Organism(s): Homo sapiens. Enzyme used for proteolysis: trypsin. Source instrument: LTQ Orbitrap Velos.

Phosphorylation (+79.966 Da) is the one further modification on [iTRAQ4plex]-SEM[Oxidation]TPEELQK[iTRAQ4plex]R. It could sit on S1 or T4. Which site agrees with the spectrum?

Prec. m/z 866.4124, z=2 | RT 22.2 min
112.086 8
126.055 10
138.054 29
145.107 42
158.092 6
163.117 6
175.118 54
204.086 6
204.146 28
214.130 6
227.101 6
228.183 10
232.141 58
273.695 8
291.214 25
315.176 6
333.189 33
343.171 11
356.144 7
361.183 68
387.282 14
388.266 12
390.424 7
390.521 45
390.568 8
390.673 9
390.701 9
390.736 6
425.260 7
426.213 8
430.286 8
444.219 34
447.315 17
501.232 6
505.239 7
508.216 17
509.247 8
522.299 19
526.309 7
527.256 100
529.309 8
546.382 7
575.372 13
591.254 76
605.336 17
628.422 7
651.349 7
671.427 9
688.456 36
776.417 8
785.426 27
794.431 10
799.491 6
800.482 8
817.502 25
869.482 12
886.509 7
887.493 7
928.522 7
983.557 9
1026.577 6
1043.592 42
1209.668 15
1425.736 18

Checked against b1 at 232.141, b2 at 361.183 and b3 at 508.216: T4 fits, no fit for S1. It sits on T4: [iTRAQ4plex]-SEM[Oxidation]T[Phospho]PEELQK[iTRAQ4plex]R.

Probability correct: 99%
Explained peaks: y1 = 175.12; y2 = 447.32; y3 = 575.37; y4 = 688.46; y5 = 817.50; y7 = 1043.59; y7^2+ = 522.30; b1 = 232.14; b2 = 361.18; b3 = 508.22; y1-NH3 = 158.09; y2-NH3 = 430.29; y4-NH3 = 671.43; y5-H2O = 799.49; y6-H2O = 928.52; b2-H2O = 343.17; b3-CH4SO = 444.22; b4-H3PO4 = 591.25; a1 = 204.15; a2 = 333.19; int PE = 227.10; int PEE = 356.14; int PEELQK[iTRAQ4plex] = 869.48; Imm-R-NH3 = 112.09; intact tag = 145.11